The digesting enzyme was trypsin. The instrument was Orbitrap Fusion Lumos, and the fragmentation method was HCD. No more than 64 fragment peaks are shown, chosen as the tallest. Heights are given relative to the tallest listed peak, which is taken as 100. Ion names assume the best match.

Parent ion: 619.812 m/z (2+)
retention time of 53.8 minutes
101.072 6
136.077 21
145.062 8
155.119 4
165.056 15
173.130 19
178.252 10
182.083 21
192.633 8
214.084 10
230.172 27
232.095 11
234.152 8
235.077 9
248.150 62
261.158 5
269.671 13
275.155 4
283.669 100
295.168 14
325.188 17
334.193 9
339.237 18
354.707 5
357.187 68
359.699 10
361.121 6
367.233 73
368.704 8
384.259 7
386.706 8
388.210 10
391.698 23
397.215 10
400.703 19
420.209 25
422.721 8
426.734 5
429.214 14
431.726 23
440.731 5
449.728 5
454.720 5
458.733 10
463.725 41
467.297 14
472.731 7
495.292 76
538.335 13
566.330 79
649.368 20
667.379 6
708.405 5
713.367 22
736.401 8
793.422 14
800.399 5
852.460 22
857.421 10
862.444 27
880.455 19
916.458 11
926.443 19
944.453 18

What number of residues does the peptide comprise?
Residues: 9.

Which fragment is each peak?
y(1) 182.083
y(2) 295.168
b(1) 367.233
b(2) 495.292
b(3) 566.330
b(4) 713.367
b(4) 2+ 357.187
b(5) 800.399
b(5) 2+ 400.703
b(6) 857.421
b(6) 2+ 429.214
b(7) 944.453
b(7) 2+ 472.731
b(4)-CH4SO 649.368
b(5)-CH4SO 736.401
b(5)-H2O 2+ 391.698
b(6)-CH4SO 793.422
b(6)-H2O 2+ 420.209
b(7)-CH4SO 880.455
b(7)-H2O 926.443
b(7)-H2O 2+ 463.725
a(1) 339.237
a(2) 467.297
a(3) 538.335
a(7) 916.458
int. SG 145.062
int. SGS-H2O 214.084
int. SGS 232.095
int. M[Oxidation]S 235.077
imm(Q) 101.072
imm(Y) 136.077
tag ion 230.172

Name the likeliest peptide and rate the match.
[TMT6plex]-HQAM[Oxidation]SGSLY
Certainty: secure

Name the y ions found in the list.
y1 and y2.

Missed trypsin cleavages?
The peptide contains none.